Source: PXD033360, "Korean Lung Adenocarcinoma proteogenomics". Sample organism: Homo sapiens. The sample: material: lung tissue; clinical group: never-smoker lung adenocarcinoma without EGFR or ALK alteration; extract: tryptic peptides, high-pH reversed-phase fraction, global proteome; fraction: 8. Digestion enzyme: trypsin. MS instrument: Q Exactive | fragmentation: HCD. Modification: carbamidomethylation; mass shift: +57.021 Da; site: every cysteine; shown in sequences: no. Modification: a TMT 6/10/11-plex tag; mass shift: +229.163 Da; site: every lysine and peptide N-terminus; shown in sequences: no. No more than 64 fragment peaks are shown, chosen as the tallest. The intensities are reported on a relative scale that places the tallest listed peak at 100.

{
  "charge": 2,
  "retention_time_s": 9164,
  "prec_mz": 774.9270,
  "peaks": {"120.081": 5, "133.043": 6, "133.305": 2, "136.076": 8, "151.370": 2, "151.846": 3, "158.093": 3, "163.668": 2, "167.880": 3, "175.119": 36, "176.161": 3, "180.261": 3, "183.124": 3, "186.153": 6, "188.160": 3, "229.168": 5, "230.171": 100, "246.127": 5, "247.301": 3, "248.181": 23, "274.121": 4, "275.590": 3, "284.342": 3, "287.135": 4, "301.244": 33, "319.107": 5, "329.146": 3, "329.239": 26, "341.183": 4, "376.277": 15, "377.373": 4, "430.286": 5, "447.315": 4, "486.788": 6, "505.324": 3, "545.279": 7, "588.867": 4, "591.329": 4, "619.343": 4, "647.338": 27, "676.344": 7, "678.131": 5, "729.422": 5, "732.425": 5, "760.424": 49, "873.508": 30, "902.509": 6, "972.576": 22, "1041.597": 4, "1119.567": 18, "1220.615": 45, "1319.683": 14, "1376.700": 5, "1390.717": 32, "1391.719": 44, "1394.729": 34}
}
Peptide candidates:
#1 VTGCLIVCIER (0.99)
Precursor error: +1.8 ppm | Explained intensity: 62% | Protein's organism: Homo sapiens | Precursor neutral mass: 1547.839 Da | Order taken from the database: G3-C4, C8-E10
Identified fragments:
mz,ion
133.043,C(cam) immonium
158.093,y1-NH3
175.119,y1
230.171,tag ion
246.127,internal CL-CO
274.121,internal CL
287.135,y2-NH3
301.244,a1
319.107,internal TGC
329.239,b1
430.286,b2
619.343,a4
647.338,b4
676.344,y5
732.425,a5
760.424,b5
873.508,b6
902.509,y7
972.576,b7
1119.567,y9
1220.615,y10